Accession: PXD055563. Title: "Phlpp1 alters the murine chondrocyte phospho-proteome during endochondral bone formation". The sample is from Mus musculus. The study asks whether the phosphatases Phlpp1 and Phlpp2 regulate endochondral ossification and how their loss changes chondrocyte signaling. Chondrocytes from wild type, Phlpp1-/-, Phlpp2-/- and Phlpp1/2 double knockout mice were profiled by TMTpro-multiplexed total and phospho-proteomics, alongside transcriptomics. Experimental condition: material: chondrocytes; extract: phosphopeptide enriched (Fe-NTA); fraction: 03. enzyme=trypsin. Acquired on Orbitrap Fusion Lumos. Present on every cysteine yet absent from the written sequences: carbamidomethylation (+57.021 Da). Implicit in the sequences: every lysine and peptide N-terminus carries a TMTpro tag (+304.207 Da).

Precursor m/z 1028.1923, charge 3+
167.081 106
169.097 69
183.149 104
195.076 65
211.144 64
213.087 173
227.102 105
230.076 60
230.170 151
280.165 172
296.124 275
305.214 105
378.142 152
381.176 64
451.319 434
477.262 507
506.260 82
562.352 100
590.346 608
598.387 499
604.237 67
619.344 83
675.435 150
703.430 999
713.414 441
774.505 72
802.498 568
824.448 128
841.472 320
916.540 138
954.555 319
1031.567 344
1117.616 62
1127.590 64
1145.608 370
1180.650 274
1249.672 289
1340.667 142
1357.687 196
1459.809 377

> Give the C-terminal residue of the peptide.
K, lysine.

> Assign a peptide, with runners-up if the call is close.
{"GDLLVNDNPDPAPLS(ph)PELQDFK": "99%"}

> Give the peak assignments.
- 703.430: b4
- 590.346: b3
- 802.498: b5
- 477.262: b2
- 598.387: y2
- 713.414: y3
- 451.319: y1
- 1459.809: y10-H3PO4
- 1145.608: b8
- 1031.567: b7
- 841.472: y4
- 954.555: y5
- 1249.672: y8-H3PO4
- 1180.650: y7
- 1357.687: b10
- 213.087: int. PD
- 378.142: int. PLS(ph)
- 675.435: a4
- 1340.667: b10-NH3
- 916.540: b6
- 824.448: y4-NH3
- 305.214: intact tag
- 227.102: int. PE
- 183.149: int. PL-CO
- 562.352: a3
- 774.505: a5
- 169.097: int. PA
- 604.237: int. PLS(ph)PE
- 1127.590: b8-H2O
- 381.176: int. PDPA
- 211.144: int. PL
- 1117.616: a8
- 230.076: int. ND

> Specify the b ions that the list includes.
b2, b3, b4, b5, b6, b7, b8 and b10.